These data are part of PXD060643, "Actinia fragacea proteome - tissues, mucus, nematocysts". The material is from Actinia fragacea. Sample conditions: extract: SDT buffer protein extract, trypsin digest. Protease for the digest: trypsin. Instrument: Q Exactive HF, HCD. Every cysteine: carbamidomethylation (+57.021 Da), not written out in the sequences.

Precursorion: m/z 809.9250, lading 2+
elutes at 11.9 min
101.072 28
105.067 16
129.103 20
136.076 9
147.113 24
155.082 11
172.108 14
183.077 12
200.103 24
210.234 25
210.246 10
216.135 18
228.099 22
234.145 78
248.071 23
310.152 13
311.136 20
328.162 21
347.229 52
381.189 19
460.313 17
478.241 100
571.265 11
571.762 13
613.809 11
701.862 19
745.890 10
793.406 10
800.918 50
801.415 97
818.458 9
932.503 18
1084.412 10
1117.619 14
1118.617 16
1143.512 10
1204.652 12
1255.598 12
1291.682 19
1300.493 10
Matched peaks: {"y_1": 147.113, "y_2": 234.145, "y_3": 347.229, "y_4": 460.313, "y_7": 818.458, "y_8": 932.503, "y_10": 1117.619, "y_11": 1204.652, "y_12": 1291.682, "y_14++": 745.890, "b_2": 200.103, "b_3": 328.162, "y_1-H2O": 129.103, "y_2-H2O": 216.135, "y_13-NH3++": 701.862, "b_2-NH3": 183.077, "b_3-H2O": 310.152, "b_3-NH3": 311.136, "b_11-H2O++": 571.265, "b_11-NH3++": 571.762, "b_12-NH3": 1255.598, "a_1": 101.072, "a_2": 172.108, "parent-H2O++": 800.918, "parent-NH3++": 801.415, "y_10 iso1": 1118.617}
Shortlist: {"QAQSSGKNETQIISK": 0.99}
Modified residues: none | Elemental formula: C66H115N21O26 | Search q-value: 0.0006 | Protein: Major antigen-like (LOC116302482, A0A6P8ILJ0)